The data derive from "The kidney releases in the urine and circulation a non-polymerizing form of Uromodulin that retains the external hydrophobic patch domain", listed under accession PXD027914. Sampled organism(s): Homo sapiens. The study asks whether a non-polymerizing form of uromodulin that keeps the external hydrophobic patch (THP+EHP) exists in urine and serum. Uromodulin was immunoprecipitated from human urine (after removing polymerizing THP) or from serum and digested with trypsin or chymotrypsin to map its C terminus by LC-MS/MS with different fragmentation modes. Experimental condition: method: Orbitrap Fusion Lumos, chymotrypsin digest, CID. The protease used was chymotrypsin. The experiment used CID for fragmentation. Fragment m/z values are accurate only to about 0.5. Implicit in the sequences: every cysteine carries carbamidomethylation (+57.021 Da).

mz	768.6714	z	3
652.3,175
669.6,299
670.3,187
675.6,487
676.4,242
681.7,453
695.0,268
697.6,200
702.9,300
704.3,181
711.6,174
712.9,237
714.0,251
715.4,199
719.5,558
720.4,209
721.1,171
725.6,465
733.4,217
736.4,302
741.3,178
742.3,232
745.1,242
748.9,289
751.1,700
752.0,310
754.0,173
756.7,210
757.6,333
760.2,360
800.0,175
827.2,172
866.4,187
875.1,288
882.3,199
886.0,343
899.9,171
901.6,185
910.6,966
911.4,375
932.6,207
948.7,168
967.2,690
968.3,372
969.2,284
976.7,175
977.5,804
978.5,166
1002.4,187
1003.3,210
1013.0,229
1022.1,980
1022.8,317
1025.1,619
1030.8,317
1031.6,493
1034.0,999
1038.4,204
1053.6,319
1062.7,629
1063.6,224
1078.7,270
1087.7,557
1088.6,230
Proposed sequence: ASAVDAM[+15.9949]DFINDATDVNDALGY
Conf.: toss-up
Interpreted peaks: 652.3 y6+, 751.1 y7+, 866.4 y8+, 967.2 y9+, 1038.4 y10+, 669.6 b13++, 752.0 y7+ isotope, 968.3 y9+ isotope